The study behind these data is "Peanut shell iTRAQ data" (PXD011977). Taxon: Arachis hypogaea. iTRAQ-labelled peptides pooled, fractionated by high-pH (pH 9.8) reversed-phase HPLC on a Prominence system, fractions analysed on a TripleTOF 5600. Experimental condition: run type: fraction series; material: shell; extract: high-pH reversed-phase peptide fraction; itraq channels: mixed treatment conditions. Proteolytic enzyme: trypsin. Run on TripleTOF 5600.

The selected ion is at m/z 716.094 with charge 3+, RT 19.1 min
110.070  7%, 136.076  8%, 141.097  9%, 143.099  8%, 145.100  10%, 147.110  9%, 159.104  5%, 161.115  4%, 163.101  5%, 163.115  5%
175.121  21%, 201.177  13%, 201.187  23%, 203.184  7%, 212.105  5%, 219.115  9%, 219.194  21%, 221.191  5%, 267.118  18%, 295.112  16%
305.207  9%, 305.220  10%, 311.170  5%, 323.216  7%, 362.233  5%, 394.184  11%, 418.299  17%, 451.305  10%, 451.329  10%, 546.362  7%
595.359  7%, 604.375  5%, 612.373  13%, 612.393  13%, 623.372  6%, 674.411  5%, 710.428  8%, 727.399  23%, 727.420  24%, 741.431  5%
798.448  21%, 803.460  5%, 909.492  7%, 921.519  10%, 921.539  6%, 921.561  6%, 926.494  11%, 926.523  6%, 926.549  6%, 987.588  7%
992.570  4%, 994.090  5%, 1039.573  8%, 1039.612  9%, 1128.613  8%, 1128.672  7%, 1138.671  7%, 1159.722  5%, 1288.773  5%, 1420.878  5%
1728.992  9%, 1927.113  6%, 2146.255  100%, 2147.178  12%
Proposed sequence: (+304.21)-IQQELAK(+304.21)PNVLER
Match probability: 99%
PTMs: an iTRAQ 8-plex tag on the N-terminus and an iTRAQ 8-plex tag on K7
Theoretical neutral mass: 2145.2731 Da
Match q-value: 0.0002
Measured neutral mass: 2145.260 Da
Explained peaks: 175.121 is y1, 418.299 is b1, 546.362 is b2, 674.411 is b3, 710.428 is precursor-NH3^3, 727.420 is y6, 803.460 is b4, 987.588 is b6, 1159.722 is y7, 1728.992 is y12